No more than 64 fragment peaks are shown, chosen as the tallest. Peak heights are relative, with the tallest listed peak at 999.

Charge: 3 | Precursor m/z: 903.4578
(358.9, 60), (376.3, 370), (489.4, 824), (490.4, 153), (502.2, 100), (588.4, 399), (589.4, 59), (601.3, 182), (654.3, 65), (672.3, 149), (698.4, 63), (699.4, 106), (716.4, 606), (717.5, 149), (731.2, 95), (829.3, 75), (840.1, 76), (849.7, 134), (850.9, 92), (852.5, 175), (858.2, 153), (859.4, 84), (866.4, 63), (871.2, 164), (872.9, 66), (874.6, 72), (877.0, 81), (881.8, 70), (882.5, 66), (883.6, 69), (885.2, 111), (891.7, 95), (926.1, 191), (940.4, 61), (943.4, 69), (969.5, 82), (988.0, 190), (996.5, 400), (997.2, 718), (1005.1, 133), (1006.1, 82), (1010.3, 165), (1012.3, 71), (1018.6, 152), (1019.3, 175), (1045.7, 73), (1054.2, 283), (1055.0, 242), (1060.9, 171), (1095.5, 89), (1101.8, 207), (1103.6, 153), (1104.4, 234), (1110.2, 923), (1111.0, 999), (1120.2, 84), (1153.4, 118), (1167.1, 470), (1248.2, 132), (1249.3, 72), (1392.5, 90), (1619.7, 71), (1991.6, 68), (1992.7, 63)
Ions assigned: 358.9 y4^2+; 376.3 y1; 489.4 y2; 490.4 y2 M+1; 502.2 b5; 588.4 y3; 589.4 y3 M+1; 601.3 b6; 654.3 b7-H2O; 672.3 b7; 698.4 y4-H2O; 699.4 y4-NH3; 716.4 y4; 717.5 y4 M+1; 731.2 y11^2+; 852.5 y13^2+; 874.6 b17-H2O^2+; 883.6 b17^2+; 926.1 y14^2+; 940.4 b18^2+; 988.0 b19-H2O^2+; 997.2 b19^2+; 1019.3 y16^2+; 1045.7 y17-H2O^2+; 1060.9 b20^2+; 1095.5 y18-NH3^2+ or y18-H2O^2+; 1101.8 b21-H2O^2+; 1104.4 y18^2+; 1111.0 b21^2+; 1153.4 y19^2+; 1167.1 b22^2+; 1392.5 b14; 1619.7 b16-NH3
Suggested sequence: TSDVVVAGEFDQGSDEENIQVLK[TMT6plex]
ID confidence: 99%
Runners-up: none close
Mods: a TMT 6/10/11-plex tag on K23
Chemical formula: C113[13C]4H187N28[15N]O44
Calculated monoisotopic mass: 2707.3391 Da
Precursor error: +4.6 ppm
Intensity explained: 63%
Observed mass: 2707.352 Da
Order not shown by the fragments: T1-V4, G8-E9, D11-Q12, G13-S14, D15-E17

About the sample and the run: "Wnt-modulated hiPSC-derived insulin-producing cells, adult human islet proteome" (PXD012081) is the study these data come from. Organism of origin: Homo sapiens. Recorded for this sample: run type: fraction series; material: hiPSC-derived pancreatic endocrine cells and adult pancreatic islets (mixed in TMT pool); extract: basic pH reversed-phase peptide fraction. Digest: trypsin. Data were collected with CID fragmentation on Orbitrap Fusion. Fragment tolerance: 0.5 m/z.